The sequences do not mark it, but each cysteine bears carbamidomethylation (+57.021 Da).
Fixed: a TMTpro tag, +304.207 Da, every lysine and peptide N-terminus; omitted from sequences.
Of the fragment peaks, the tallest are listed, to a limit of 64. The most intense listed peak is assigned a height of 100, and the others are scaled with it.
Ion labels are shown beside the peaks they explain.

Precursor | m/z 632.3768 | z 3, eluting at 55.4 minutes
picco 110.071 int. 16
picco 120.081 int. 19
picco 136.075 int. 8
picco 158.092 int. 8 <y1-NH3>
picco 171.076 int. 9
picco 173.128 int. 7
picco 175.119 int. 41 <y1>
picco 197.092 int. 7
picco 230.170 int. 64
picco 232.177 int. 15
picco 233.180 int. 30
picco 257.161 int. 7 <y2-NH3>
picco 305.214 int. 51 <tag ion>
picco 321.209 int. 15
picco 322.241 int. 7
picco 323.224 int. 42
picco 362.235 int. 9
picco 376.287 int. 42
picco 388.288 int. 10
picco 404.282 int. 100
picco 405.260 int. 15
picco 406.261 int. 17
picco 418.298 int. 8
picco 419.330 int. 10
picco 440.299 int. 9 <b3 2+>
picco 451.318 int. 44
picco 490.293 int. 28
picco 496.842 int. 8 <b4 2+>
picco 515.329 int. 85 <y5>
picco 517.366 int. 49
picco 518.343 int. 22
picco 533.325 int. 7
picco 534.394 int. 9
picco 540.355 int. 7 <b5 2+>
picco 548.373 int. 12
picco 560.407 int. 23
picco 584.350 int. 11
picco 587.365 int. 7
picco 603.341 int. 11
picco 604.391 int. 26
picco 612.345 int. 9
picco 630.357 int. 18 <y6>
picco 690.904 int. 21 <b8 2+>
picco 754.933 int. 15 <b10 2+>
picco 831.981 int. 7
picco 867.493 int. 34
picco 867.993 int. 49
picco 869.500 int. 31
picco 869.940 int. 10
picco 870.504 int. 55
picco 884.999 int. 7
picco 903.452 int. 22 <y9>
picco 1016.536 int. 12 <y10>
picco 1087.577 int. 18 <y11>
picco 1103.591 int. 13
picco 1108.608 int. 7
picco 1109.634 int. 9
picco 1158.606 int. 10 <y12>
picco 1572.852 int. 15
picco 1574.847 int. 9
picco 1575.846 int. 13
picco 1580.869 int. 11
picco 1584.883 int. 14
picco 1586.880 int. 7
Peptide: KAAISGEN[Deamidated]AGLVR 99%
Formula: C70[13C]14H145N19[15N]4O25
Matched intensity: 25%
Cleavages seen: 9 of 12
Order not shown by the fragments: G6-E7, A9-G10, L11-V12

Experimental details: In terms of species, the sample is from Homo sapiens. Digest: trypsin. Spectra were recorded on Orbitrap Exploris 480 using HCD fragmentation.